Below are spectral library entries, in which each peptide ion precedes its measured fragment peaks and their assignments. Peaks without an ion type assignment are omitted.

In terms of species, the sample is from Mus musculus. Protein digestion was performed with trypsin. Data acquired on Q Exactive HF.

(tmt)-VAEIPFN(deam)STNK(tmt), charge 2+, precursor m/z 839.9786
120.08	21	Imm-F
230.17	807	intact tag
301.24	182	a1
329.24	263	b1
360.16	25	int. PFN(deam)
372.28	46	a2
376.28	138	y1
400.28	254	b2
490.32	86	y2
501.32	195	a3
529.32	999	b3
591.37	71	y3
614.41	105	a4
642.40	186	b4
678.40	431	y4
776.40	39	y5-NH3
793.43	195	y5
940.50	45	y6
1001.56	30	b7
1019.54	28	y7-H2O
1037.55	195	y7
How sure: 99%

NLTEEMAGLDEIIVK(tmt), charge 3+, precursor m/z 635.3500
102.06	104	Imm-E
104.05	32	Imm-M
143.12	50	int. GL-CO
171.11	49	int. GL
197.13	33	int. LT-H2O
200.14	229	a2
203.10	37	int. TE-CO
211.11	37	b2-NH3
213.09	33	int. TE-H2O
215.14	47	int. LT
228.13	115	b2
229.12	40	int. LD
230.17	237	intact tag
231.10	81	int. TE
245.08	135	int. DE
259.09	47	int. EE
286.14	58	int. GLD
311.17	70	b3-H2O
329.18	29	b3
357.18	38	int. AGLD
358.16	45	int. LDE
360.14	100	int. TEE
376.28	793	y1
440.21	48	b4-H2O
475.34	999	y2
587.27	61	b5
588.43	548	y3
701.51	69	y4
829.34	32	b8-NH3
How sure: 99%

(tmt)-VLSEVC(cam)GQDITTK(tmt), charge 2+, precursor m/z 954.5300
102.06	52	Imm-E
230.17	999	intact tag
301.24	103	a1
329.24	161	b1
376.28	325	y1
442.32	93	b2
477.32	65	y2
529.36	54	b3
578.37	73	y3
630.40	44	a4
658.40	124	b4
691.46	65	y4
757.47	54	b5
991.56	36	y7
1217.60	57	b9
How sure: 99%

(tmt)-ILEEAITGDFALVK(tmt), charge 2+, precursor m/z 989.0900
120.08	189	Imm-F
230.17	999	intact tag
315.26	235	a1
343.25	364	b1
376.28	561	y1
443.21	42	int. LEEA
456.34	169	b2
475.34	186	y2
557.39	61	a3
585.38	215	b3
588.43	105	y3
659.47	64	y4
686.43	78	a4
714.42	333	b4
757.47	42	a5
785.46	375	b5
806.53	117	y5
898.55	124	b6
978.58	53	y7
999.60	50	b7
1079.63	67	y8
1171.64	126	b9
1318.71	55	b10
How sure: 99%

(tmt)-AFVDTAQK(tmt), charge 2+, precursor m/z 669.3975
120.08	52	Imm-F
230.17	999	intact tag
273.21	189	a1
301.21	293	b1
376.28	299	y1
420.28	84	a2
448.28	242	b2
487.31	39	y2-NH3
504.34	110	y2
519.35	46	a3
547.35	74	b3
575.37	96	y3
662.37	287	b4
676.42	177	y4
763.42	104	b5
791.45	101	y5
834.46	67	b6
890.52	51	y6
962.52	34	b7
1037.58	41	y7
How sure: 99%